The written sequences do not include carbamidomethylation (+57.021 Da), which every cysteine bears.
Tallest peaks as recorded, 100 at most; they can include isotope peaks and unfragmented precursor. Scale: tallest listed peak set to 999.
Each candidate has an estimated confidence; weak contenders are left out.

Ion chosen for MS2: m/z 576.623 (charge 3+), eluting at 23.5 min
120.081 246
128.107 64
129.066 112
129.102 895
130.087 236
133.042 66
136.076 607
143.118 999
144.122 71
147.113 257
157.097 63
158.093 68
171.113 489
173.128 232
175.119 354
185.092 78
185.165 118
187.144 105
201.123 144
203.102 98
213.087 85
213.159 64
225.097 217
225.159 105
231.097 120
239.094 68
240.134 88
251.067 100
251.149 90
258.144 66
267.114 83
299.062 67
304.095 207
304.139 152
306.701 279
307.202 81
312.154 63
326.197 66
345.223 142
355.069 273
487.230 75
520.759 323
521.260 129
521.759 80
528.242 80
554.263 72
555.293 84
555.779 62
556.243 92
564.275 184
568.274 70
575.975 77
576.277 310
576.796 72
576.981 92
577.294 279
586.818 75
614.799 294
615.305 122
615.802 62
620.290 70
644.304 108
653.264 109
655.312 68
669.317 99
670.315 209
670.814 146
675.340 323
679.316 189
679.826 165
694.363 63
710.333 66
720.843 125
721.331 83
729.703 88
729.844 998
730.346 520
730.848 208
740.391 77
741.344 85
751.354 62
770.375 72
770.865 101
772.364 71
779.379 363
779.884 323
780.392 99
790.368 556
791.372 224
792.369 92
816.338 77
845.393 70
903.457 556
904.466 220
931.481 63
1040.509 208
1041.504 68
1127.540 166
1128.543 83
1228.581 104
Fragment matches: 175.119 is y1, 345.223 is y3, 675.340 is y6, 790.368 is y7, 903.457 is y8, 1040.509 is y9, 520.759 is y9^2+, 1127.540 is y10, 564.275 is y10^2+, 1228.581 is y11, 614.799 is y11^2+, 679.316 is y12^2+, 729.844 is y13^2+, 779.379 is y14^2+, 171.113 is b2, 158.093 is y1-17, 772.364 is y7-18, 670.315 is y12-18^2+, 721.331 is y13-17^2+, 770.375 is y14-18^2+, 770.865 is y14-17^2+, 143.118 is a2, 173.128 is internal-VT-28, 185.165 is internal-LV-28, 201.123 is internal-VT, 203.102 is internal-TE-28, 213.087 is internal-TE-18, 213.159 is internal-LV, 225.097 is internal-SH, 231.097 is internal-TE, 251.149 is internal-HL, 144.122 is a2 isotope, 521.260 is y9^2+ isotope, 521.759 is y9^2+ 2nd isotope, 615.305 is y11^2+ isotope, 615.802 is y11^2+ 2nd isotope, 670.814 is y12-18^2+ isotope, 730.346 is y13^2+ isotope, 730.848 is y13^2+ 2nd isotope, 779.884 is y14^2+ isotope, 780.392 is y14^2+ 2nd isotope, 791.372 is y7 isotope, 792.369 is y7 2nd isotope, 904.466 is y8 isotope, 1041.504 is y9 isotope, 1128.543 is y10 isotope
Possible peptides:
1. GLVTETSHLDSNEGIR - 99%
Protein match: Citrate synthase (pdam_00005771, A0A3M6UV35)
Order taken from the database: G1-L2, S11-E13, G14-I15

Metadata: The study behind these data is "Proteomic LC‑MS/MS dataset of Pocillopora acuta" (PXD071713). The biological source of the sample is Pocillopora acuta. Sample details: material: whole larvae (pool of 10); time: stage 4 settler. Proteolytic enzyme: trypsin. Fragment spectra were generated by HCD and measured on Q Exactive HF.